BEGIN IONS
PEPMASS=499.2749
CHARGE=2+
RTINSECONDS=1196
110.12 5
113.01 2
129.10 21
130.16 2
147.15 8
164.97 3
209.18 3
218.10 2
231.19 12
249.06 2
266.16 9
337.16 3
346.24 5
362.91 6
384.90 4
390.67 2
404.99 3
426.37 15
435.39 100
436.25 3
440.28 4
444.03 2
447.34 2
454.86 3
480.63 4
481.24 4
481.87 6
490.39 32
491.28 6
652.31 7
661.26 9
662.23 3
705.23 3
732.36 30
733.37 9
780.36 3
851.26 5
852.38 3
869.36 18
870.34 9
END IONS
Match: KHAAEDKAK
Probability: 0.99
Elemental formula: C42H72N14O14
Monoisotopic mass: 996.5352 Da
Precursor mass error: +0.0 ppm
Intensity explained: 81%
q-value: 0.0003
Residues the ladder does not order: A4-E5
Explained peaks:
110.12,immonium H
129.10,y1-H2O
147.15,y1
218.10,y2
231.19,y4^2
249.06,b2-NH3
266.16,b2
337.16,b3
346.24,y3
426.37,b8^2 or y8-H2O^2
435.39,y8^2
490.39,prec-H2O^2
652.31,b6
661.26,y6
662.23,y6+i
732.36,y7
733.37,y7+i
780.36,b7
869.36,y8
870.34,y8+i

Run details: Proteins were subjected to digestion with trypsin. Fragmentation type: HCD. The fragment scans are low resolution (about ±0.5 m/z).